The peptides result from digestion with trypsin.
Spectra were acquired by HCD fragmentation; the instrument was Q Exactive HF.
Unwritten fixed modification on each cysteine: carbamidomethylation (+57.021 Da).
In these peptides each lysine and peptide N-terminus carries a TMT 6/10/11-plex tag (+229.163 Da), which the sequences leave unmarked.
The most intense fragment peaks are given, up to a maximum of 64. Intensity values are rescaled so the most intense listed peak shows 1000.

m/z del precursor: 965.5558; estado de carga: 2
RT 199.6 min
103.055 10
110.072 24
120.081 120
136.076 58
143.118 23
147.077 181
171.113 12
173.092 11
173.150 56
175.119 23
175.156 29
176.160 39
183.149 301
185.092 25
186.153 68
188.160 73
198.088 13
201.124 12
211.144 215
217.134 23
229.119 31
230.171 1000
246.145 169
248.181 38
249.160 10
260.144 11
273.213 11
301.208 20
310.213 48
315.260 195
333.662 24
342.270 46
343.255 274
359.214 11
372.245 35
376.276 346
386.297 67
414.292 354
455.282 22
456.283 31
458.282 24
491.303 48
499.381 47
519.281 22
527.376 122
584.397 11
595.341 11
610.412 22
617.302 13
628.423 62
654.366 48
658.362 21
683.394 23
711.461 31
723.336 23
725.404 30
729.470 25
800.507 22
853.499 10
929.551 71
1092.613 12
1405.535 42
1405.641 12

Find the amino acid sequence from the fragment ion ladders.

Neutral precursor mass: 1929.097 Da, from m/z 965.5558 at charge 2+.

y series, reading in from the C-terminus, initial value water plus a proton (19.018):
y1 376.276: +357.258 = K(+229.16)
y2 491.303: +115.027 = D
y3 654.366: +163.063 = Y
y4 725.404: +71.038 = A
From the last y ion up to MH+: 1204.70 = an open gap

The b ladder begins at 1.007 (a proton) and is read from the N-terminus:
b1 343.255: +342.248 = L/I with the terminal +229.16
b2 414.292: +71.037 = A
b3 527.376: +113.084 = L/I
b4 628.423: +101.047 = T
b5 729.470: +101.047 = T
b6 800.507: +71.037 = A
b7 929.551: +129.044 = E
b8 1092.613: +163.062 = Y

Between the cleavages of b 1092.613 and y 725.404, by the precursor mass: 113.09 = L/I

We match the spectrum to IALTTAEYLAYDK, calculated mass 1929.086 Da. The masses do not tell L from I, so that choice is not read from the ladders.

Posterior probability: 99%
Marked peaks:
* 136.076 = Imm-Y
* 230.171 = whole tag
* 315.260 = a1+
* 343.255 = b1+
* 376.276 = y1+
* 386.297 = a2+
* 414.292 = b2+
* 491.303 = y2+
* 499.381 = a3+
* 527.376 = b3+
* 610.412 = b4-H2O+
* 628.423 = b4+
* 654.366 = y3+
* 711.461 = b5-H2O+
* 725.404 = y4+
* 729.470 = b5+
* 800.507 = b6+
* 929.551 = b7+
* 1092.613 = b8+